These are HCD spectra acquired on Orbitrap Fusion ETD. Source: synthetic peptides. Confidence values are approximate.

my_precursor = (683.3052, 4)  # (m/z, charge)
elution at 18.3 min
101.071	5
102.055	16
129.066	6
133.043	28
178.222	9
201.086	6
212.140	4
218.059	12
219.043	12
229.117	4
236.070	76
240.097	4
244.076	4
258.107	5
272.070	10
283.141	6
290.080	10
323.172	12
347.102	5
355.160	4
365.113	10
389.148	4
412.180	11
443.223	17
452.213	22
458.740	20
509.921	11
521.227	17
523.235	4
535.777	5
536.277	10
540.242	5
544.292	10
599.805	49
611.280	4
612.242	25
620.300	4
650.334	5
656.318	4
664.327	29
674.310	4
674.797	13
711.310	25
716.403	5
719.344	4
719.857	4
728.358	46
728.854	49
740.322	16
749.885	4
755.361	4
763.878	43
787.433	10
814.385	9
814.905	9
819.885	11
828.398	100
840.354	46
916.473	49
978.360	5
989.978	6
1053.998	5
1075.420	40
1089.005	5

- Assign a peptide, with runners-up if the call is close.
  - RHLATHAEPGQEQAEPPQEC(cam)VEC(cam)G (confidence 0.99)

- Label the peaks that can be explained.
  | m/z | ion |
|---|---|
| 236.070 | y2 +C(cam)G |
| 365.113 | y3 +E |
| 978.360 | y8 |
| 1075.420 | y9 +P |
| 787.433 | b7 |
| 916.473 | b8 +E |
| 458.740 | b8 2+ |
| 535.777 | b10 2+ +PG |
| 599.805 | b11 2+ +Q |
| 664.327 | b12 2+ +E |
| 443.223 | b12 3+ |
| 728.358 | b13 2+ +Q |
| 763.878 | b14 2+ +A |
| 828.398 | b15 2+ +E |
| 1053.998 | b19 2+ |
| 218.059 | y2-H2O |
| 347.102 | y3-H2O |
| 719.344 | b13-H2O 2+ |
| 755.361 | b14-NH3 2+ |
| 819.885 | b15-NH3 2+ |
| 201.086 | int AE |
| 229.117 | int VE |
| 240.097 | int QE-H2O |
| 258.107 | int QE |
| 272.070 | int EC(cam)-H2O |
| 283.141 | int PGQ |
| 290.080 | int EC(cam) |
| 323.172 | int PPQ |
| 355.160 | int PQE |
| 389.148 | int EC(cam)V |
| 412.180 | int EPGQ |
| 452.213 | int EPPQ |
| 540.242 | int PGQEQ |
| 611.280 | int PGQEQA |
| 612.242 | int PPQEC(cam) |
| 711.310 | int PPQEC(cam)V |
| 101.071 | imm(Q) |
| 102.055 | imm(E) |
| 133.043 | imm(C(cam)) |
| 719.857 | b13-H2O 2+ M+1 |
| 728.854 | b13 2+ M+1 |